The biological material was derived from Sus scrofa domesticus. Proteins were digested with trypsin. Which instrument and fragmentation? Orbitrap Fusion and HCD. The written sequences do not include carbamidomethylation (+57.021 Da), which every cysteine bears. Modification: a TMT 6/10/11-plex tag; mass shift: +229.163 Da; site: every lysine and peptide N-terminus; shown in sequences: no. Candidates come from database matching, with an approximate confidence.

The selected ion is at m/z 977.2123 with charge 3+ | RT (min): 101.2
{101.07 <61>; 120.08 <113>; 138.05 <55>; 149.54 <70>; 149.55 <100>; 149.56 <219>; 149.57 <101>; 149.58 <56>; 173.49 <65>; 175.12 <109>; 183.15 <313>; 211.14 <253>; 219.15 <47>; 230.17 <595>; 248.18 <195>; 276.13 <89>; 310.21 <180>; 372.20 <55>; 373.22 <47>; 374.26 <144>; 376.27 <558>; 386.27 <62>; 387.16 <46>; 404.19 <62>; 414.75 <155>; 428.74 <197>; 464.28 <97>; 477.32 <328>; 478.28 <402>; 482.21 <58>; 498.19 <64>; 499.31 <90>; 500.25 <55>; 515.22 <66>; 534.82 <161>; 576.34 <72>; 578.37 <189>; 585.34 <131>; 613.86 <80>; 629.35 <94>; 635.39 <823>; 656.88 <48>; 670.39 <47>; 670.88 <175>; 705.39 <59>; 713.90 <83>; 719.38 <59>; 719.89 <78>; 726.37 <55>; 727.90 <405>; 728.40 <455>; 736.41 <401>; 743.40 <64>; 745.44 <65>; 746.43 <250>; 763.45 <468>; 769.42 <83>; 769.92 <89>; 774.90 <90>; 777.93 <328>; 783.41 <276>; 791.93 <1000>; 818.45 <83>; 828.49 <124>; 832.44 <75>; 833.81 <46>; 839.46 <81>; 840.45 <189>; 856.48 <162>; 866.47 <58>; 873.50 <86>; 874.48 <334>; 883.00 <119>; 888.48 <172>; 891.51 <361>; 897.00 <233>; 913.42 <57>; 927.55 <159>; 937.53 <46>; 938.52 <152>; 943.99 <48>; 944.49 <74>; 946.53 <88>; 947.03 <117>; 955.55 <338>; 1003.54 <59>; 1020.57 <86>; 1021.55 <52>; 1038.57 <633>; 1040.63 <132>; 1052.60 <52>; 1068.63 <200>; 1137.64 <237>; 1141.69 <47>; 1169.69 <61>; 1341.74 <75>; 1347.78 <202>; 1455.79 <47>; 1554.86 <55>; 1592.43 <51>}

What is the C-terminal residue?
Residue: lysine (K).

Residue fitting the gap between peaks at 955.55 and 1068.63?
The separation is 113.08, consistent with leucine or isoleucine (L/I) at residue mass 113.08.

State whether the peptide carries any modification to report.
No, nothing to report.

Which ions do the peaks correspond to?
376.27 (y1 +K), 477.32 (y2 +T), 578.37 (y3 +T), 635.39 (y4 +G), 763.45 (y5 +Q), 891.51 (y6 +Q), 1038.57 (y7 +F), 1137.64 (y8 +V), 1347.78 (y10 +PI), 386.27 (b1 +R), 629.35 (b3 +NE), 743.40 (b4 +N), 372.20 (b4²⁺), 856.48 (b5 +L), 428.74 (b5²⁺), 955.55 (b6 +V), 478.28 (b6²⁺), 1068.63 (b7 +I), 534.82 (b7²⁺), 1169.69 (b8 +T), 585.34 (b8²⁺), 613.86 (b9²⁺ +G), 670.88 (b10²⁺ +N), 727.90 (b11²⁺ +N), 791.93 (b12²⁺ +Q), 840.45 (b13²⁺ +P), 897.00 (b14²⁺ +I), 946.53 (b15²⁺ +V), 745.44 (y5-H2O), 746.43 (y5-NH3), 373.22 (y5-H2O²⁺), 873.50 (y6-H2O), 874.48 (y6-NH3), 1020.57 (y7-H2O), 1021.55 (y7-NH3), 726.37 (b4-NH3), 839.46 (b5-NH3), 938.52 (b6-NH3), 576.34 (b8-H2O²⁺), 719.38 (b11-NH3²⁺), 783.41 (b12-NH3²⁺), 888.48 (b14-NH3²⁺), 828.49 (a5), 927.55 (a6), 1141.69 (a8), 183.15 (PI-CO internal), 211.14 (PI internal), 276.13 (FQ internal), 310.21 (PIV internal), 387.16 (TGNN internal), 404.19 (FQQ internal), 101.07 (Q immonium), 120.08 (F immonium), 230.17 (intact tag), 719.89 (b11-NH3²⁺ 13C), 728.40 (b11²⁺ 13C), 947.03 (b15²⁺ 13C)

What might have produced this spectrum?
RNENLVITGNNQPIVFQQGTTK (0.99)